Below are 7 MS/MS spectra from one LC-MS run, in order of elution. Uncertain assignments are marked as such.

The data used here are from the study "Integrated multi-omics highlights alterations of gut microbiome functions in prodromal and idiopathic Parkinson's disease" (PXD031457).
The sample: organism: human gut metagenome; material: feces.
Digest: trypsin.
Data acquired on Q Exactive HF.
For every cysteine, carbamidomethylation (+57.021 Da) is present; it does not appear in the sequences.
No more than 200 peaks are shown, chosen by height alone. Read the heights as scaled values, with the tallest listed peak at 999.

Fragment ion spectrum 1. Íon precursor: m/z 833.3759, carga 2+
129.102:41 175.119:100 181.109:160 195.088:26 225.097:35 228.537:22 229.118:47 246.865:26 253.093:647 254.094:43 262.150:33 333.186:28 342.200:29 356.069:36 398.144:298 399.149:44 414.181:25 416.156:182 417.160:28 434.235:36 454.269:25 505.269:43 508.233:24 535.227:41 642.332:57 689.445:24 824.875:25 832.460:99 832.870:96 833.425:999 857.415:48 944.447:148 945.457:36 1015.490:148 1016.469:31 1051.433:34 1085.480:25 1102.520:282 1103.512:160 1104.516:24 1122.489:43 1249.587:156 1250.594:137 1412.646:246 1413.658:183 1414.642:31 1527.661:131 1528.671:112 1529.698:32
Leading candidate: HDYFSASSQHATTGR isolated at M+1
Probability: 0.99
Calculated monoisotopic mass: 1663.7339 Da
Neutral mass: 1664.737 Da (M+1 peak)
Assignments: 175.119: y1; 333.186: y3; 434.235: y4; 505.269: y5; 642.332: y6; 857.415: y8; 944.447: y9; 1015.490: y10; 1102.520: y11; 1249.587: y12; 1412.646: y13; 1527.661: y14; 253.093: b2; 416.156: b3; 1085.480: y11-NH3; 398.144: b3-H2O; 225.097: a2; 832.870: precursor^2; 254.094: b2 M+1; 399.149: b3-H2O M+1; 417.160: b3 M+1; 945.457: y9 M+1; 1250.594: y12 M+1; 1413.658: y13 M+1; 1528.671: y14 M+1

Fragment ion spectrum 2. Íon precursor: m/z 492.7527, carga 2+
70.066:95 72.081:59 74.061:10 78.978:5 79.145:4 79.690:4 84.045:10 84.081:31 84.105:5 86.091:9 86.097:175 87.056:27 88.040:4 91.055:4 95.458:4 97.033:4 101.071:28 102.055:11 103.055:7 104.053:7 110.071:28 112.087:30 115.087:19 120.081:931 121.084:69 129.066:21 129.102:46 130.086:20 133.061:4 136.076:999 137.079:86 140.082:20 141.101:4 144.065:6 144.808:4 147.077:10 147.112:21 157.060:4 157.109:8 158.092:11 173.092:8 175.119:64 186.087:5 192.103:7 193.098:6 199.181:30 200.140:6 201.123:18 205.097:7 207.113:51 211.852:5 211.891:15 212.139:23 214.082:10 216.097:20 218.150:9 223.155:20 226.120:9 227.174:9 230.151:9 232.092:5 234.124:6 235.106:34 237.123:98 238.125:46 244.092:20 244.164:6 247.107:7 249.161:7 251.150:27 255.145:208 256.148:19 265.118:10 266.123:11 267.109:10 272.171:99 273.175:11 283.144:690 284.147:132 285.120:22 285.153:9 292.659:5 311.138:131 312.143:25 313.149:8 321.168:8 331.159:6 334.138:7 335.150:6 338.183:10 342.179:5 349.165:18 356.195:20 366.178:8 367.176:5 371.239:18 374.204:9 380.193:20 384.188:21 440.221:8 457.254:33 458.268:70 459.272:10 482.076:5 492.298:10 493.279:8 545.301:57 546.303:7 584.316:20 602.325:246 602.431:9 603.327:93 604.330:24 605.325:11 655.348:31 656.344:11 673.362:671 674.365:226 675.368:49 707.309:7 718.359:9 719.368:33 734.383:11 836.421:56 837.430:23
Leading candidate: FYAGSSVPR isolated at M+1
Probability: 0.99
Calculated monoisotopic mass: 982.4872 Da
Neutral mass: 983.491 Da (M+1 peak)
Assignments: 175.119: y1; 272.171: y2; 371.239: y3; 458.268: y4; 545.301: y5; 602.325: y6; 673.362: y7; 836.421: y8; 311.138: b2; 157.109: y1-H2O; 158.092: y1-NH3; 255.145: y2-NH3; 584.316: y6-H2O; 292.659: y6-H2O^2; 655.348: y7-H2O; 283.144: a2; 101.071: internal-AG-CO; 129.066: internal-AG; 207.113: internal-YA-CO; 214.082: internal-GSS-H2O; 216.097: internal-AGS; 232.092: internal-GSS; 235.106: internal-YA; 331.159: internal-GSSV; 70.066: Imm-P; 72.081: Imm-V; 112.087: Imm-R-NH3; 120.081: Imm-F; 136.076: Imm-Y; 121.084: Imm-F M+1; 137.079: Imm-Y M+1; 256.148: y2-NH3 M+1; 273.175: y2 M+1; 284.147: a2 M+1; 285.153: a2 M+2; 312.143: b2 M+1; 313.149: b2 M+2; 459.272: y4 M+1; 546.303: y5 M+1; 603.327: y6 M+1; 604.330: y6 M+2; 674.365: y7 M+1; 675.368: y7 M+2; 837.430: y8 M+1

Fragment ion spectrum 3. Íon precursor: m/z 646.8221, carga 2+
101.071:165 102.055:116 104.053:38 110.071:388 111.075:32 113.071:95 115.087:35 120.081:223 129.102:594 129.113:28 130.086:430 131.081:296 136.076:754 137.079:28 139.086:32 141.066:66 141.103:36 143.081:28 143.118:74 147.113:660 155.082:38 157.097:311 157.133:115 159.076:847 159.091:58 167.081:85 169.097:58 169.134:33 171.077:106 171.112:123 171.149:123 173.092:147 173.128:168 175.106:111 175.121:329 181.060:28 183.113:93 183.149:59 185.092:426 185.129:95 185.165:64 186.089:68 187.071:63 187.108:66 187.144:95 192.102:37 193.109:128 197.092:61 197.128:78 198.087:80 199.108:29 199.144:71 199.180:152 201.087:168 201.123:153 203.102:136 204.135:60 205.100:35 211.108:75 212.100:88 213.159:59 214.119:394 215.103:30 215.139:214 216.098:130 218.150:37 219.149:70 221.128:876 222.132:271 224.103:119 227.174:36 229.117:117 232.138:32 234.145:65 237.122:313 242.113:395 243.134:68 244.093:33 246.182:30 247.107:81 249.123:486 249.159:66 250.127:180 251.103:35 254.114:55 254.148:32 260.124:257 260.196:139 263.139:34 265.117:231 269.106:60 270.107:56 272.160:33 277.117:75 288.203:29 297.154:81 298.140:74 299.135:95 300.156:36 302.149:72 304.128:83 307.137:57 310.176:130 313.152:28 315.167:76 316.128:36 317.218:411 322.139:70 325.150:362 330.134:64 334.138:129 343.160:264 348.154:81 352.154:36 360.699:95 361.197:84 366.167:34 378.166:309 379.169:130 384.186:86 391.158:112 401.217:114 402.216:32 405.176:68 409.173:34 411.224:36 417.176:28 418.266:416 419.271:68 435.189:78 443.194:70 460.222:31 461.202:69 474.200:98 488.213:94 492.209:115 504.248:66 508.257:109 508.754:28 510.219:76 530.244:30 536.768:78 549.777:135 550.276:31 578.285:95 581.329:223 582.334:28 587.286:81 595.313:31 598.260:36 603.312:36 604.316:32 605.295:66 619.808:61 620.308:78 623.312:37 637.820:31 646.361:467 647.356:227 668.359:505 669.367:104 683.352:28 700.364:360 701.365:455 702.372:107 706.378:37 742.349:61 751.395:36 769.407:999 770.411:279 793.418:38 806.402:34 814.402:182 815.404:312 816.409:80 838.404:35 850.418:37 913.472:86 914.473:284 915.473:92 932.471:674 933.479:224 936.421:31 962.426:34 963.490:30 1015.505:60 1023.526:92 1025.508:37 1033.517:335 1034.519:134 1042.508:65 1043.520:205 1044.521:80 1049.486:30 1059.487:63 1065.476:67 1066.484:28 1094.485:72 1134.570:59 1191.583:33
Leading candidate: TFEVNPTTPER isolated at M+2
Probability: 0.80
Could also be: anything else [0.20]
Neutral mass: 1291.630 Da (M+2 peak)
Assignments: 175.121: y1; 401.217: y3; 603.312: y5; 700.364: y6; 814.402: y7; 913.472: y8; 1042.508: y9; 249.123: b2; 378.166: b3; 384.186: y3-NH3; 1025.508: y9-NH3; 221.128: a2; 102.055: Imm-E; 120.081: Imm-F; 129.113: Imm-R; 222.132: a2 M+1; 250.127: b2 M+1; 379.169: b3 M+1; 604.316: y5 M+1; 701.365: y6 M+1; 702.372: y6 M+2; 815.404: y7 M+1; 816.409: y7 M+2; 914.473: y8 M+1; 915.473: y8 M+2; 1043.520: y9 M+1; 1044.521: y9 M+2

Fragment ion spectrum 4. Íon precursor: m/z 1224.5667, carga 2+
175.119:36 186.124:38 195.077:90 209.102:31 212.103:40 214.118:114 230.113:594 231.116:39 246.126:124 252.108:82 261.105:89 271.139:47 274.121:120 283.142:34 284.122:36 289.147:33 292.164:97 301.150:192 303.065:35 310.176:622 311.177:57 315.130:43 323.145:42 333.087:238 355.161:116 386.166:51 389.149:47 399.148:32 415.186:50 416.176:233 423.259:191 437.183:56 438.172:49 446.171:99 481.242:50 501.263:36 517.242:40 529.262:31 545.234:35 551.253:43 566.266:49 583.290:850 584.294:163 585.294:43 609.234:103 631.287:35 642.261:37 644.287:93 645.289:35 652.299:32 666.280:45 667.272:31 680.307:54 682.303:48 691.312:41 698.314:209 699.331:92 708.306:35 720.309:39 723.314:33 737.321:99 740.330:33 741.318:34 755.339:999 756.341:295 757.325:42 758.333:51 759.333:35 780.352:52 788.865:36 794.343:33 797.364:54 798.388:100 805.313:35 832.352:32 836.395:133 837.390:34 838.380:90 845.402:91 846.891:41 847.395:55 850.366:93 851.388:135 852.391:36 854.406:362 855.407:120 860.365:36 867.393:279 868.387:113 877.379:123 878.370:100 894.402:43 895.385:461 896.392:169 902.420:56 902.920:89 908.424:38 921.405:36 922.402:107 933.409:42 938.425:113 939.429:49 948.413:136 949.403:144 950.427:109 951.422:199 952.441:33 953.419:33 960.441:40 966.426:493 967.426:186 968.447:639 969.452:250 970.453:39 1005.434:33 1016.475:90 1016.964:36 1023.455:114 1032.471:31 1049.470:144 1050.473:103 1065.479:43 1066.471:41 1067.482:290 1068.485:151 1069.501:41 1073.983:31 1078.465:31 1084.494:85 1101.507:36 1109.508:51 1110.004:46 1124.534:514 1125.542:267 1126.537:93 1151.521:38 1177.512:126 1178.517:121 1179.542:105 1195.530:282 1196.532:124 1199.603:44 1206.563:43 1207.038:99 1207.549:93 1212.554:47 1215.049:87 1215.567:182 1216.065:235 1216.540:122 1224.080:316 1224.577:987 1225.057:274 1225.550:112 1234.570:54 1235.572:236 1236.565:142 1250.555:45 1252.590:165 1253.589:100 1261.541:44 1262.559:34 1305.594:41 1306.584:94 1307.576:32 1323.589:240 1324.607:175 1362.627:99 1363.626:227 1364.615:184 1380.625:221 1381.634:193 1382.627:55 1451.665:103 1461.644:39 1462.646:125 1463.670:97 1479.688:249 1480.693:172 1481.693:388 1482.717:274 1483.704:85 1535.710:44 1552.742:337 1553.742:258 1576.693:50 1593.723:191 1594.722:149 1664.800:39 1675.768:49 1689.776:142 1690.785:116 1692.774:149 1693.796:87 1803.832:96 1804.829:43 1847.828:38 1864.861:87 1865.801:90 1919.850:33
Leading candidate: TQADLDNHATQQGVNVGDCLYK isolated at M+1
Probability: 0.99
Calculated monoisotopic mass: 2446.1183 Da
Neutral mass: 2447.119 Da (M+1 peak)
Assignments: 310.176: y2; 423.259: y3; 583.290: y4; 698.314: y5; 755.339: y6; 854.406: y7; 968.447: y8; 1124.534: y10; 1252.590: y11; 1481.693: y13; 1552.742: y14; 1689.776: y15; 845.402: y15^2; 1803.832: y16; 902.420: y16^2; 1016.475: y18^2; 1073.983: y19^2; 1109.508: y20^2; 230.113: b2; 301.150: b3; 416.176: b4; 529.262: b5; 644.287: b6; 758.333: b7; 895.385: b8; 966.426: b9; 1067.482: b10; 1195.530: b11; 1323.589: b12; 1380.625: b13; 1479.688: b14; 1593.723: b15; 797.364: b15^2; 1692.774: b16; 846.891: b16^2; 1864.861: b18; 292.164: y2-H2O; 566.266: y4-NH3; 680.307: y5-H2O; 737.321: y6-H2O; 836.395: y7-H2O; 950.427: y8-H2O; 951.422: y8-NH3; 1234.570: y11-H2O; 1235.572: y11-NH3; 1363.626: y12-NH3; 1463.670: y13-H2O; 1535.710: y14-NH3; 1065.479: y19-NH3^2; 212.103: b2-H2O; 283.142: b3-H2O; 284.122: b3-NH3; 399.148: b4-NH3; 877.379: b8-H2O; 878.370: b8-NH3; 948.413: b9-H2O; 949.403: b9-NH3; 1049.470: b10-H2O; 1177.512: b11-H2O; 1305.594: b12-H2O; 682.303: b13-NH3^2; 1462.646: b14-NH3; 1576.693: b15-NH3; 1675.768: b16-NH3; 838.380: b16-NH3^2; 1847.828: b18-NH3; 501.263: a5; 867.393: a8; 938.425: a9; 1664.800: a16; 1215.049: precursor-H2O^2; 1215.567: precursor-NH3^2; 186.124: internal-VN-CO; 209.102: internal-HA; 214.118: internal-VN; 246.126: internal-CL-CO; 252.108: internal-NH; 271.139: internal-GVN; 274.121: internal-CL; 315.130: internal-QAD; 323.145: internal-NHA; 333.087: internal-GDC; 386.166: internal-NVGD; 389.149: internal-DCL; 437.183: internal-CLY; 438.172: internal-DNHA; 446.171: internal-GDCL; 231.116: b2 M+1; 311.177: y2 M+1; 584.294: y4 M+1; 585.294: y4 M+2; 645.289: b6 M+1; 756.341: y6 M+1; 759.333: b7 M+1; 837.390: y7-H2O M+1; 847.395: b16^2 M+1; 855.407: y7 M+1; 896.392: b8 M+1; 902.920: y16^2 M+1; 939.429: a9 M+1; 967.426: b9 M+1; 969.452: y8 M+1; 970.453: y8 M+2; 1050.473: b10-H2O M+1; 1068.485: b10 M+1; 1110.004: y20^2 M+1; 1125.542: y10 M+1; 1126.537: y10 M+2; 1178.517: b11-H2O M+1; 1196.532: b11 M+1; 1216.065: precursor-NH3^2 M+1; 1236.565: y11-NH3 M+1; 1253.589: y11 M+1; 1381.634: b13 M+1; 1382.627: b13 M+2; 1480.693: b14 M+1; 1553.742: y14 M+1; 1594.722: b15 M+1; 1690.785: y15 M+1; 1804.829: y16 M+1

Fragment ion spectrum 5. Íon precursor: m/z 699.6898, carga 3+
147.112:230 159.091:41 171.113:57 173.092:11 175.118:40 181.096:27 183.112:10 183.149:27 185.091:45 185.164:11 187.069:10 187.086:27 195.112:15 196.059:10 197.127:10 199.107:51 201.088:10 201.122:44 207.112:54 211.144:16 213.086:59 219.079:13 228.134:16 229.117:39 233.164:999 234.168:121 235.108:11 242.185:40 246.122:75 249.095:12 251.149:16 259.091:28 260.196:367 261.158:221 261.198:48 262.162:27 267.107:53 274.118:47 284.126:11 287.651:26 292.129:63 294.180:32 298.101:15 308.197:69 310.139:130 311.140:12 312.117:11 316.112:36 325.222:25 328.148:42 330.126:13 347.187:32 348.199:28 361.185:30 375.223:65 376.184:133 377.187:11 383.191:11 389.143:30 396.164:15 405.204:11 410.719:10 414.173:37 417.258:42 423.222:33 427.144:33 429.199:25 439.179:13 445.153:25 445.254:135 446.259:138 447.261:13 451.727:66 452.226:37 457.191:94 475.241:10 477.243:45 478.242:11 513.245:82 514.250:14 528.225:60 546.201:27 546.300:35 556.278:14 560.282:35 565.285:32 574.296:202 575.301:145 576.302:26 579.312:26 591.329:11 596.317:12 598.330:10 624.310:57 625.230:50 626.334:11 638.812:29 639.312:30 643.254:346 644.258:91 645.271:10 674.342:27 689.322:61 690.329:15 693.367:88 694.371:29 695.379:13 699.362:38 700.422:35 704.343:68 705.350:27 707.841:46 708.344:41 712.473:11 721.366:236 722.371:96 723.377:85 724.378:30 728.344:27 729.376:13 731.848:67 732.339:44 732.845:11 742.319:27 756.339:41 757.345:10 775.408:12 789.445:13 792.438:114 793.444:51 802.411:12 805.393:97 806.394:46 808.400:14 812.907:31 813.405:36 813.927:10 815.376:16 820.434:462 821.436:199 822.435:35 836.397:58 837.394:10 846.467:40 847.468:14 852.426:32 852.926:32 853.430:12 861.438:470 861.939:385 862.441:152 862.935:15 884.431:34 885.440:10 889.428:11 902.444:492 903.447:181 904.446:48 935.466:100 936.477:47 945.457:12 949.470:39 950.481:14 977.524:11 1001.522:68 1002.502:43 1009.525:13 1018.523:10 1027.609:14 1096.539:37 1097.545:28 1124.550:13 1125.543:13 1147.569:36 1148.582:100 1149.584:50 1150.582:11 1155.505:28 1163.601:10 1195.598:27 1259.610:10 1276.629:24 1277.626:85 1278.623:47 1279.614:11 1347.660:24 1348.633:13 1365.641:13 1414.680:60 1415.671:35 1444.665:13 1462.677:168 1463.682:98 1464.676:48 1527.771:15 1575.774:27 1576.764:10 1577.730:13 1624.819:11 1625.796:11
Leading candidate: unidentified
Neutral mass: 2096.048 Da

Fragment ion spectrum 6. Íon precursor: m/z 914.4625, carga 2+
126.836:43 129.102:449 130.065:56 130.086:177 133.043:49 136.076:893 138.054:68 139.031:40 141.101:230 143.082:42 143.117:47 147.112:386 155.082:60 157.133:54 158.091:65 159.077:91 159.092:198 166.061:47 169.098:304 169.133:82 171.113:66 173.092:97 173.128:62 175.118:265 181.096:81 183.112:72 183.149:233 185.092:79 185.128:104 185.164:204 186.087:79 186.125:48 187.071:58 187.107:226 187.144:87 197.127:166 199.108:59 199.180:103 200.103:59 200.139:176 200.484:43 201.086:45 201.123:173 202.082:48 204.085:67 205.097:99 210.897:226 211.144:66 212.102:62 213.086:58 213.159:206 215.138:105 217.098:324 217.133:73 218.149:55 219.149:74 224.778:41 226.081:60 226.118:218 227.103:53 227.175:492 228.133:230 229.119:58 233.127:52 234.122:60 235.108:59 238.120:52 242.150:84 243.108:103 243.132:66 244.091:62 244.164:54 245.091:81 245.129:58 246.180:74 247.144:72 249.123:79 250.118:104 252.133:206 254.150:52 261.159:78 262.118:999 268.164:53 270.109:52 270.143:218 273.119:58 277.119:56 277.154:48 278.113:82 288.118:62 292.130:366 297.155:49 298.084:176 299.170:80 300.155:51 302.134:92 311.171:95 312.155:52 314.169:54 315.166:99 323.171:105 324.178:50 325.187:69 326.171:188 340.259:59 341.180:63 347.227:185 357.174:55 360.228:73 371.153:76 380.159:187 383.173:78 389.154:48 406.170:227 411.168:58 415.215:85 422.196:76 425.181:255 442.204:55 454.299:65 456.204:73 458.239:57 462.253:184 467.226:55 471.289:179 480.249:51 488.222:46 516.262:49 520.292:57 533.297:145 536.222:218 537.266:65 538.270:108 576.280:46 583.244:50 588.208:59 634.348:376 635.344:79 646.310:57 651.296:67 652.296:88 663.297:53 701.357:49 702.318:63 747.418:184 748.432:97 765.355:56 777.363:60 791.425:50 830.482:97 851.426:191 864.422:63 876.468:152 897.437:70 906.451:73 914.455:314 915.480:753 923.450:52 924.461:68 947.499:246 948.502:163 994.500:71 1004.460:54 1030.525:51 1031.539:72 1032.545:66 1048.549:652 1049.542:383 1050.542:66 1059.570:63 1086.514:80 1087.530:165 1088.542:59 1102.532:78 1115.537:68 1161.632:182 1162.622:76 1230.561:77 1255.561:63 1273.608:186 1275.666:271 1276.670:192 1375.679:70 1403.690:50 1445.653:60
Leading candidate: FNYQNITAE[+14.0157]VTADTVK
Probability: 0.55
Could also be: anything else [0.45]
Neutral mass: 1826.910 Da
Assignments: 147.112: y1; 246.180: y2; 347.227: y3; 462.253: y4; 533.297: y5; 876.468: y8; 947.499: y9; 1048.549: y10; 1161.632: y11; 1275.666: y12; 262.118: b2; 425.181: b3; 129.102: y1-H2O; 130.086: y1-NH3; 516.262: y5-NH3; 1030.525: y10-H2O; 245.091: b2-NH3; 234.122: a2; 914.455: precursor^2; 270.109: internal-TAD-H2O; 288.118: internal-TAD; 314.169: internal-AE[+14.0157]V; 406.170: internal-NYQ; 415.215: internal-TAE[+14.0157]V; 136.076: Imm-Y; 948.502: y9 M+1; 1276.670: y12 M+1

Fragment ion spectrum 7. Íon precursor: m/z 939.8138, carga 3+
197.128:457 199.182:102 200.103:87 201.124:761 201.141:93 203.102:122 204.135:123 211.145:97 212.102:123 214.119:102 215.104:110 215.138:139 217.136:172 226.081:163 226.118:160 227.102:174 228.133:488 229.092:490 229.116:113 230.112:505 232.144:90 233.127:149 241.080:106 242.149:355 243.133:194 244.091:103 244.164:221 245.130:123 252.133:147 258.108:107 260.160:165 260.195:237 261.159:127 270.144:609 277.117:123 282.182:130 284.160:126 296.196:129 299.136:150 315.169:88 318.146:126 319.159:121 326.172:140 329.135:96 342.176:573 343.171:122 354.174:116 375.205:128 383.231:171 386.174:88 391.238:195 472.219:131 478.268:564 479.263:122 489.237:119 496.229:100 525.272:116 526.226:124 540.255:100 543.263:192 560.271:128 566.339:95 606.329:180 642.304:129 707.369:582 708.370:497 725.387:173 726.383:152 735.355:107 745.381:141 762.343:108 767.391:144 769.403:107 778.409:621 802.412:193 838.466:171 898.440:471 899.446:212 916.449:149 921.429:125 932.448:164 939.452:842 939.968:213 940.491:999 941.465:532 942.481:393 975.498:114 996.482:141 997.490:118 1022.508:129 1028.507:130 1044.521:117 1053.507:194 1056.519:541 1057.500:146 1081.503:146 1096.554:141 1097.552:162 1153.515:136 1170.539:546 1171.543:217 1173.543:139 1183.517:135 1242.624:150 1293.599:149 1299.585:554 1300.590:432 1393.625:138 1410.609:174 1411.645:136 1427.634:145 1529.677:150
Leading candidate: VTSLINNLFALTTQENDYATQSMLK isolated at M+2
Probability: 0.99
Calculated monoisotopic mass: 2814.4110 Da
Neutral mass: 2816.420 Da (M+2 peak)
Assignments: 260.195: y2; 391.238: y3; 478.268: y4; 606.329: y5; 707.369: y6; 778.409: y7; 941.465: y8; 1056.519: y9; 1170.539: y10; 1299.585: y11; 1427.634: y12; 201.124: b2; 1153.515: y10-NH3; 1410.609: y12-NH3; 898.440: y16-H2O^2; 1028.507: y18-H2O^2; 270.144: b3-H2O; 383.231: b4-H2O; 725.387: b7-NH3; 838.466: b8-NH3; 260.160: a3; 342.176: internal-INN; 708.370: y6 M+1; 1171.543: y10 M+1; 1300.590: y11 M+1